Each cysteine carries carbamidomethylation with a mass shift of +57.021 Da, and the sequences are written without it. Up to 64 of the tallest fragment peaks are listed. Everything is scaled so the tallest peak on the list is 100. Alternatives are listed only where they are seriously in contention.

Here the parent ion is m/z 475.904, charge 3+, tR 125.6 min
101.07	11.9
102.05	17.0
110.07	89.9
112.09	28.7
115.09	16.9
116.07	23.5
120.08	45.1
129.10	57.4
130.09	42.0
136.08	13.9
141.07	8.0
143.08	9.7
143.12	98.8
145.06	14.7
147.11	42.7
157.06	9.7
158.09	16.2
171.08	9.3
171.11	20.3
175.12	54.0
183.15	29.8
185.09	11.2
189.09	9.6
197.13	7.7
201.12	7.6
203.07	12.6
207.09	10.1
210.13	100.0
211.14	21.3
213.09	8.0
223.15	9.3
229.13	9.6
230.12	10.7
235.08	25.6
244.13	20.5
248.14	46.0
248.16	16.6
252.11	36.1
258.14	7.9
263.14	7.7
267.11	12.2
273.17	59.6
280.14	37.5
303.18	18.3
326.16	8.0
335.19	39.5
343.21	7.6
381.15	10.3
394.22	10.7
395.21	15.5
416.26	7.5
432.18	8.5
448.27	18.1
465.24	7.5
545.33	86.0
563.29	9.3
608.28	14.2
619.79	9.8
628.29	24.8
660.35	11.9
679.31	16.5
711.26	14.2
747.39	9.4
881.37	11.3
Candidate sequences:
  AVNHEGASDPLSTK | very strong
Modifications: none | Intensity explained: 59% | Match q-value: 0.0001 | Measured neutral mass: 1424.690 Da
Identified fragments:
101.07	11.9 "?"
102.05	17.0 "immonium E"
110.07	89.9 "immonium H"
112.09	28.7 "?"
115.09	16.9 "?"
116.07	23.5 "y2-17^2"
120.08	45.1 "?"
129.10	57.4 "y1-18"
130.09	42.0 "y1-17"
136.08	13.9 "?"
141.07	8.0 "?"
143.08	9.7 "?"
143.12	98.8 "a2"
145.06	14.7 "?"
147.11	42.7 "y1"
157.06	9.7 "?"
158.09	16.2 "?"
171.08	9.3 "int ST-18"
171.11	20.3 "b2"
175.12	54.0 "?"
183.15	29.8 "int PL-28"
185.09	11.2 "int DP-28"
189.09	9.6 "int ST"
197.13	7.7 "?"
201.12	7.6 "int LS"
203.07	12.6 "int SD"
207.09	10.1 "?"
210.13	100.0 "?"
211.14	21.3 "int PL"
213.09	8.0 "int DP"
223.15	9.3 "?"
229.13	9.6 "?"
230.12	10.7 "?"
235.08	25.6 "?"
244.13	20.5 "?"
248.14	46.0 "?"
248.16	16.6 "y2"
252.11	36.1 "int NH"
258.14	7.9 "?"
263.14	7.7 "?"
267.11	12.2 "int HE"
273.17	59.6 "y5^2"
280.14	37.5 "?"
303.18	18.3 "?"
326.16	8.0 "?"
335.19	39.5 "y3"
343.21	7.6 "?"
381.15	10.3 "int NHE"
394.22	10.7 "?"
395.21	15.5 "?"
416.26	7.5 "?"
432.18	8.5 "b9-18^2"
448.27	18.1 "y4"
465.24	7.5 "?"
545.33	86.0 "y5"
563.29	9.3 "?"
608.28	14.2 "b6"
619.79	9.8 "y12-17^2"
628.29	24.8 "y12^2"
660.35	11.9 "y6"
679.31	16.5 "b7"
711.26	14.2 "?"
747.39	9.4 "y7"
881.37	11.3 "b9"

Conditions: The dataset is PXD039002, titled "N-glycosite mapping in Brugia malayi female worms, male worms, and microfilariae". This sample is of Brugia malayi origin. The sample: material: whole worms; time: adult male; treatment: PNGase F deglycosylation in 18O water; extract: total tryptic peptides (no enrichment). Cleavage enzyme: trypsin. Data were collected on Q Exactive.